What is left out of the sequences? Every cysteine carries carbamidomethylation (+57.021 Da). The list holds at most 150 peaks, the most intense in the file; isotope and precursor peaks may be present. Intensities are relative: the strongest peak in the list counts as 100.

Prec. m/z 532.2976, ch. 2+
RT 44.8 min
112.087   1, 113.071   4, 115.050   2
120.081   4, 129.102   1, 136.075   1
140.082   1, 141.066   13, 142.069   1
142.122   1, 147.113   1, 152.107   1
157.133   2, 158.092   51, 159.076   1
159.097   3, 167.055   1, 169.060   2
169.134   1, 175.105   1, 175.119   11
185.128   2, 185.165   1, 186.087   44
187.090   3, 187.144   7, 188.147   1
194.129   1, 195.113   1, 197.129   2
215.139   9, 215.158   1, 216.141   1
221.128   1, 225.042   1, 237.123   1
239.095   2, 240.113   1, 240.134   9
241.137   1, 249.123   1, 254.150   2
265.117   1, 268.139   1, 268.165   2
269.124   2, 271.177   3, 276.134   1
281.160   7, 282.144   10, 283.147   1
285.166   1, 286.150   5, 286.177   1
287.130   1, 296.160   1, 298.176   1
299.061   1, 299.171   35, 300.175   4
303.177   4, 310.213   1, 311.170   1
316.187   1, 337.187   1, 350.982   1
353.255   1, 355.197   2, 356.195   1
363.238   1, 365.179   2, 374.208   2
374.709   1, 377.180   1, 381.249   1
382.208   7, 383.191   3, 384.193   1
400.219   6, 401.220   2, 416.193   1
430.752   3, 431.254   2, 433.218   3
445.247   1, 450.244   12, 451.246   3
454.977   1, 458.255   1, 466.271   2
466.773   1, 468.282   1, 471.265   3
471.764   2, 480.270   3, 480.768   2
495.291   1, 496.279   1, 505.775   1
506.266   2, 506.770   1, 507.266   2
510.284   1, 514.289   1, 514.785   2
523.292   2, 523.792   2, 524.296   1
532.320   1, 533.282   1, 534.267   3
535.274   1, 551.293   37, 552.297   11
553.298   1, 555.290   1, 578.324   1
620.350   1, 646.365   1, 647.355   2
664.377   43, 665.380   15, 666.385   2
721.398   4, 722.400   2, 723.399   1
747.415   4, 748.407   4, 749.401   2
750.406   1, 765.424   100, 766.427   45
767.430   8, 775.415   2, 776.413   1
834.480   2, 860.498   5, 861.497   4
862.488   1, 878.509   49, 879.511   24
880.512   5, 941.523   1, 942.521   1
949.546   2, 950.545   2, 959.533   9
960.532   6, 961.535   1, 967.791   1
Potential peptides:
1. NALTLTFQR, confident
Intensity explained: 84% | Bonds covered: 8 of 8 | Protein match: Syntaxin-11 (STX11, O75558) | Location: 133-141 | Taxon: Homo sapiens | Precursor neutral mass: 1062.581 Da | Order not shown by the fragments: none
Peaks accounted for: y_6+ 765.424, a_2+ 158.092, y_7+ 878.509, y_6+ M+1 766.427, b_2+ 186.087, y_5+ 664.377, y_4+ 551.293, b_3+ 299.171, y_7+ M+1 879.511, y_5+ M+1 665.380, y_3+ 450.244, y_1+ 175.119, y_4+ M+1 552.297, b_3-NH3+ 282.144, LT internal 215.139, y_6+ M+2 767.430, b_4-H2O+ 382.208, b_3-H2O+ 281.160, LT-CO internal 187.144, b_4+ 400.219, y_7+ M+2 880.512, y_7-H2O+ 860.498, y_2-NH3+ 286.150, b_3+ M+1 300.175, Imm-F 120.081, y_6-H2O+ 747.415, y_7-H2O+ M+1 861.497, y_2+ 303.177, b_2+ M+1 187.090, b_4-NH3+ 383.191, y_7-H2O++ 430.752, y_4-NH3+ 534.267, a_3+ 271.177, a_2+ M+1 159.097, y_3+ M+1 451.246, y_3-NH3+ 433.218, y_8+ 949.546, y_6-H2O++ 374.208, y_5+ M+2 666.385, AL-CO internal 157.133, LT-H2O internal 197.129, y_8-H2O++ 466.271, b_4+ M+1 401.220, AL internal 185.128, parent-H2O++ M+1 523.792, parent-H2O++ 523.292, y_5-NH3+ 647.355, y_8+ M+1 950.545, b_2-NH3+ 169.060, ALT-H2O internal 268.165, y_7-H2O++ M+1 431.254, b_3-NH3+ M+1 283.147, y_5-H2O+ 646.365, FQ internal 276.134, y_4+ M+2 553.298, y_6-H2O++ M+1 374.709, LT internal M+1 216.141, y_8-H2O++ M+1 466.773, ALT internal 286.177, TLT-H2O internal 298.176, b_5-NH3+ 496.279, b_5-H2O+ 495.291, TF internal 249.123, TLT internal 316.187, y_4-H2O+ 533.282, TF-CO internal 221.128, TFQ internal 377.180, y_2-H2O+ 285.166, parent-H2O++ M+2 524.296, y_4-NH3+ M+1 535.274, Imm-R-NH3 112.087, LT-CO internal M+1 188.147, b_4-NH3+ M+1 384.193

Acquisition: The sample analysed here came from Homo sapiens. Fragmentation = HCD.